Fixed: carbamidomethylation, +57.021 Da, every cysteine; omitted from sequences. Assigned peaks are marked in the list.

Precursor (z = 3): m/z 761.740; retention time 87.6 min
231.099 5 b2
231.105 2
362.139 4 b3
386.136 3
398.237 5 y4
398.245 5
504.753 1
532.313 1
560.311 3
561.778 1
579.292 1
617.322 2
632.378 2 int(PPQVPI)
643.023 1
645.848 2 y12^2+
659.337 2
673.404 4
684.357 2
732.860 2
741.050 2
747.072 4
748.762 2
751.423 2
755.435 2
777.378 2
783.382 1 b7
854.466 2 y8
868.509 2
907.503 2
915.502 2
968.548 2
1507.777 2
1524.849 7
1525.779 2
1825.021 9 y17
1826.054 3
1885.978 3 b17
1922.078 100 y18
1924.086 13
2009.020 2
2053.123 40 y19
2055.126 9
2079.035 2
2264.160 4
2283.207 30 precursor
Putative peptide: TEMPPQVPIHVSLDILDPGPK (90%)
Elemental formula: C103H167N25O31S; Matched intensity: 68%; Backbone bonds with an ion: 7 of 20; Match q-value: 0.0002; Precursor neutral mass: 2282.198 Da

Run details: Proteins were cut into peptides with trypsin. Run on timsTOF HT.